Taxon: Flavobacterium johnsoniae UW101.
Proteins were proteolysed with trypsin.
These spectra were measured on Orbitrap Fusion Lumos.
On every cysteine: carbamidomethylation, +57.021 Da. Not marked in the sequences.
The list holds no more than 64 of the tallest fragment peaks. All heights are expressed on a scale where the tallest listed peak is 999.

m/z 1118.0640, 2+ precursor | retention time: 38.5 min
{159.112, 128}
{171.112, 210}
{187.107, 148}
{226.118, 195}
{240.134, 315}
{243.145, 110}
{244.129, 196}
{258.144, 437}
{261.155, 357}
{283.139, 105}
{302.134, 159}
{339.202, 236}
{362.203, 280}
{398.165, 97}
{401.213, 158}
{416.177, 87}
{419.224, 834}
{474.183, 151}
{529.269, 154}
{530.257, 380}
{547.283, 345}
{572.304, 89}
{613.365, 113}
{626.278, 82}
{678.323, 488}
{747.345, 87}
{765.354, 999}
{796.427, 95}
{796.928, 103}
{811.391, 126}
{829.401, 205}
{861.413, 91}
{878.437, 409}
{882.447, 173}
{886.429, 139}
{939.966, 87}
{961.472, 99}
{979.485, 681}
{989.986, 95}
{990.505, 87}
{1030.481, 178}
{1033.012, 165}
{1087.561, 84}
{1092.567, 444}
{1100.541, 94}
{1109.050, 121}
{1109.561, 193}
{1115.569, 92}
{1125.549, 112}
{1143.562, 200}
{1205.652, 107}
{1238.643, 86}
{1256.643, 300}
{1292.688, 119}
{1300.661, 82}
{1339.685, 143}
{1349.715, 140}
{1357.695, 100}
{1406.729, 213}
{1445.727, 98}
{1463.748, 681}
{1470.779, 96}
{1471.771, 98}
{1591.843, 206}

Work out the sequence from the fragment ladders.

Precursor m/z = 1118.0640, charge = 2+, neutral mass = 2234.113 Da.

Here is the y series, read from the C-terminus and starting from water plus a proton (19.018):
y2 261.155: +242.137 = a gap that could be E + L/I, or K + N
y3 362.203: +101.048 = T
y4 419.224: +57.021 = G
y5 547.283: +128.059 = Q
y6 678.323: +131.040 = M
y7 765.354: +87.031 = S
y8 878.437: +113.083 = L/I
y9 979.485: +101.048 = T
y10 1092.567: +113.082 = L/I
y11 1205.652: +113.085 = L/I
y12 1292.688: +87.036 = S
y13 1349.715: +57.027 = G
y14 1406.729: +57.014 = G
y15 1463.748: +57.019 = G
y16 1591.843: +128.095 = K
Beyond the last y ion, up to the whole peptide (MH+): 643.28 = an unresolved gap

Series: b; read from: N-terminus; start: a proton (1.007):
b2 171.112: +170.105 = a gap that could be A + V, or G + L/I
b3 258.144: +87.032 = S
b? 829.401: +571.257 = an unresolved gap
b? 886.429: +57.028 = G
b? 1030.481: +144.052 = a gap that could be G + S
b? 1143.562: +113.081 = L/I
b? 1256.643: +113.081 = L/I
b? 1357.695: +101.052 = T
b? 1470.779: +113.084 = L/I

Given the precursor mass, the b ion at 258.144 and the y ion at 1591.843 break bonds that are 386.14 apart: an unresolved gap

So far the sequence reads <gap 170.105>S<gap 386.14>KGGGSLLTLSMQGT<gap 242.137>, with masses in place of the unread parts. Each L may be isoleucine.

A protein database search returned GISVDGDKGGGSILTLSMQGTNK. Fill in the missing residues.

170.105: GI, 170.106 by calculation
386.14: VDGD, 386.144 by calculation
242.137: NK, 242.138 by calculation
Peptide mass: 2234.121 Da (calculated).

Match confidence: confident
Labelled peaks:
m/z 159.112: int SV-CO
m/z 171.112: b2+
m/z 187.107: int SV
m/z 240.134: b3-H2O+
m/z 243.145: y2-H2O+
m/z 244.129: y2-NH3+
m/z 258.144: b3+
m/z 261.155: y2+
m/z 302.134: int SVD
m/z 339.202: b4-H2O+
m/z 362.203: y3+
m/z 401.213: y4-H2O+
m/z 416.177: int DGDK
m/z 419.224: y4+
m/z 530.257: y5-NH3+
m/z 547.283: y5+
m/z 626.278: b7-H2O+
m/z 678.323: y6+
m/z 747.345: y7-H2O+
m/z 765.354: y7+
m/z 796.427: y16++
m/z 796.928: y16++ iso1
m/z 811.391: b9-H2O+
m/z 829.401: b9+
m/z 861.413: y8-NH3+
m/z 878.437: y8+
m/z 882.447: y18++
m/z 886.429: b10+
m/z 939.966: y19++
m/z 961.472: y9-H2O+
m/z 979.485: y9+
m/z 1030.481: b12+
m/z 1033.012: y21++
m/z 1092.567: y10+
m/z 1109.050: precursor-H2O++
m/z 1109.561: precursor-NH3++
m/z 1115.569: a13+
m/z 1125.549: b13-H2O+
m/z 1143.562: b13+
m/z 1205.652: y11+
m/z 1238.643: b14-H2O+
m/z 1256.643: b14+
m/z 1292.688: y12+
m/z 1339.685: b15-H2O+
m/z 1349.715: y13+
m/z 1357.695: b15+
m/z 1406.729: y14+
m/z 1445.727: y15-H2O+
m/z 1463.748: y15+
m/z 1470.779: b16+
m/z 1471.771: b16+ iso1
m/z 1591.843: y16+